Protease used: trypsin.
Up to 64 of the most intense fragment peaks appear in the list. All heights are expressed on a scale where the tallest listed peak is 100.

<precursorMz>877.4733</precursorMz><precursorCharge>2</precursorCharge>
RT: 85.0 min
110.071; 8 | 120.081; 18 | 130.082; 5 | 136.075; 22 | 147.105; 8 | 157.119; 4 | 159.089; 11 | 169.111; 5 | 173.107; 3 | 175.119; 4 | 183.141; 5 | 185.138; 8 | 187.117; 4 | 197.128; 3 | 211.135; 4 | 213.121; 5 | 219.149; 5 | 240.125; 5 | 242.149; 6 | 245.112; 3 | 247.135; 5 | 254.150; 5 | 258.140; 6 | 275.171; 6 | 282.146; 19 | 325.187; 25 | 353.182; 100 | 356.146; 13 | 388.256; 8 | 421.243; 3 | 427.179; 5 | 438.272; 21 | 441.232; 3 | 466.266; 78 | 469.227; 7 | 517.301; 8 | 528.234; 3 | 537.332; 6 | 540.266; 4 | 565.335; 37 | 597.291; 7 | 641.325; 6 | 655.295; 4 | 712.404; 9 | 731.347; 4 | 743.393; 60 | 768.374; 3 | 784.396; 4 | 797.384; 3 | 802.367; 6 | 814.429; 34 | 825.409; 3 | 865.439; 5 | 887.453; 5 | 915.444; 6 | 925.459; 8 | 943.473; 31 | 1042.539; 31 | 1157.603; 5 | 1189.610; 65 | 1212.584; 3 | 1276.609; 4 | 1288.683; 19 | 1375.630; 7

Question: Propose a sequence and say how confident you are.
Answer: [-17.0265]-QGLALVFVEAPEEIQK
Reliability: almost certain, 99%

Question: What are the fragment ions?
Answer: 275.171 y2 | 388.256 y3 | 517.301 y4 | 743.393 y6 | 814.429 y7 | 943.473 y8 | 1042.539 y9 | 1189.610 y10 | 1288.683 y11 | 282.146 b3 | 353.182 b4 | 466.266 b5 | 565.335 b6 | 712.404 b7 | 925.459 y8-H2O | 254.150 a3 | 325.187 a4 | 438.272 a5 | 242.149 internal-IQ | 356.146 internal-PEE | 427.179 internal-EAPE | 469.227 internal-PEEI | 597.291 internal-PEEIQ | 120.081 immonium F

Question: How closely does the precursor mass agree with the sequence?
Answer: Taking 877.4722 as the calculated m/z, the error equals +1.3 ppm.

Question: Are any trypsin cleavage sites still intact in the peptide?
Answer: None present.

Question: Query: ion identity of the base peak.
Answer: The annotation at m/z 353.182 is b4, which stands for the first 4 residues (QGLA), charge 1+.